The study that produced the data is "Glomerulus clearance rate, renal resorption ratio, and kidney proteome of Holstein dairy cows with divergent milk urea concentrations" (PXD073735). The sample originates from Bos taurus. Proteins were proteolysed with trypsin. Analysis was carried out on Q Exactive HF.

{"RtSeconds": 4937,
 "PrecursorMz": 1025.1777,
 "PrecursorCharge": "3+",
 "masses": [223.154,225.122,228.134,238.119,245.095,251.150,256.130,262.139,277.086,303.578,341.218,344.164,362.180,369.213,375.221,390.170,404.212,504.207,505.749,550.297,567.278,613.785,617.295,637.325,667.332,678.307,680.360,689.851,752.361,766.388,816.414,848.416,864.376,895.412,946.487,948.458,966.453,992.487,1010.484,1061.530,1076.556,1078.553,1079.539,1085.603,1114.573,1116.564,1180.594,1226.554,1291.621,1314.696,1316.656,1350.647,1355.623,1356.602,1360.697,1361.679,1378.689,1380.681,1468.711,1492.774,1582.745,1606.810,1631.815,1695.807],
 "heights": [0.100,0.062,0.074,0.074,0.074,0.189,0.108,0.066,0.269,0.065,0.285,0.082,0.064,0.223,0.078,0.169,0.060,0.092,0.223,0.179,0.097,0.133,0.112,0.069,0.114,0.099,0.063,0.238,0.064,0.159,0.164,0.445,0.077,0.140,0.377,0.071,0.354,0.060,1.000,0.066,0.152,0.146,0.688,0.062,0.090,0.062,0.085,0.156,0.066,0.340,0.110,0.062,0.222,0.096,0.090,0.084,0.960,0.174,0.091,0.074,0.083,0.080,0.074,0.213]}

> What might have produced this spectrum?
1. HLEGLSEEAIM(ox)ELNLPTGIPM(ox)VYELDK 0.99

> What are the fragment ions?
[(1010.484, "y8"), (1378.689, "y12"), (1079.539, "b10"), (848.416, "b15++"), (946.487, "y8-CH4SO"), (966.453, "b9"), (1314.696, "y12-CH4SO"), (341.218, "LNL internal"), (277.086, "M(ox)E internal"), (689.851, "y12++"), (505.749, "y8++"), (369.213, "LPTG internal"), (1355.623, "b12"), (1695.807, "b15"), (251.150, "b2"), (550.297, "b5"), (390.170, "IM(ox)E internal"), (1226.554, "b11"), (895.412, "b8"), (613.785, "b11++"), (667.332, "y5"), (256.130, "PTG internal"), (223.154, "a2"), (678.307, "b12++"), (1468.711, "b13"), (1360.697, "y12-H2O"), (1180.594, "y10"), (1361.679, "y12-NH3"), (1582.745, "b14"), (344.164, "PM(ox)V internal"), (375.221, "y3"), (245.095, "PM(ox) internal"), (228.134, "LN internal"), (238.119, "PTG-H2O internal"), (948.458, "b9-H2O"), (637.325, "b6"), (1291.621, "b12-CH4SO"), (262.139, "y2"), (1061.530, "b10-H2O"), (362.180, "b3-H2O"), (992.487, "y8-H2O")]

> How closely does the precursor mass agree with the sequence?
Using the theoretical m/z of 1025.1751, one obtains an error of +2.5 ppm.

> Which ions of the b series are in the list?
b2, b5, b6, b8, b9, b10, b11, b12, b13, b14 and b15.